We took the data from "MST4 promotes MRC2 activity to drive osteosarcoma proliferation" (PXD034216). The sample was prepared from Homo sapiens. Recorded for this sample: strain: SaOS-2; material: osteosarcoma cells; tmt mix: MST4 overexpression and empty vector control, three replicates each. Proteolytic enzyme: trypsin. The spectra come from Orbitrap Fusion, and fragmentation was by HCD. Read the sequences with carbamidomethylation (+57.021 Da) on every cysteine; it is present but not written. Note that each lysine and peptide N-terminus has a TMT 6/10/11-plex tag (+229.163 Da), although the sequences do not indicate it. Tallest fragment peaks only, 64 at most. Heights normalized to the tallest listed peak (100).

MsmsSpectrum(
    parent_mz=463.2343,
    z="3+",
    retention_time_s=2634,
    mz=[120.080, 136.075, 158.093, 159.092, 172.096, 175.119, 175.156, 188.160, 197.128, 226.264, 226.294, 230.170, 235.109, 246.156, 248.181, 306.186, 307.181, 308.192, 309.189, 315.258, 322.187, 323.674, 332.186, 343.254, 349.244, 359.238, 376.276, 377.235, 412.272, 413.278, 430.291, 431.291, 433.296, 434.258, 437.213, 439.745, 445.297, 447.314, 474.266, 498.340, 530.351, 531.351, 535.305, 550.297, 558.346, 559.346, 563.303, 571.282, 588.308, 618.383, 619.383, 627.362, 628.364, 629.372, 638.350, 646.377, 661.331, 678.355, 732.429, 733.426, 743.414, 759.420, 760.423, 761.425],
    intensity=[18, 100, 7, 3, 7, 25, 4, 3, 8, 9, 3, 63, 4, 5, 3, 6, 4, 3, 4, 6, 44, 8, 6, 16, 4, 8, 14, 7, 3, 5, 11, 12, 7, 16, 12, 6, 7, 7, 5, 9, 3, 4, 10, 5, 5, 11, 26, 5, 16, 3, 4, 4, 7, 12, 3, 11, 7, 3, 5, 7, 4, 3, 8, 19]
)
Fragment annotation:
175.12	y1
322.19	y2
437.21	y3
550.30	y4
678.36	y5
377.24	b1
434.26	b2
563.30	b3
158.09	y1-NH3
661.33	y5-NH3
349.24	a1
535.31	a3
120.08	imm F
230.17	whole tag
Leading candidate: FGEM[Oxidation]QLDFR
Posterior probability: 0.99
Runners-up: none
Modifications: oxidation on M4; Theoretical neutral mass: 1386.6805 Da; Precursor mass error: +0.4 ppm; Explained intensity: 36%; Protein match: Dolichyl-diphosphooligosaccharide--protein glycosyltransferase subunit STT3B (STT3B, Q8TCJ2); Position in protein: 725-733; Taxon: Homo sapiens; Observed mass: 1386.681 Da; Order not shown by the fragments: none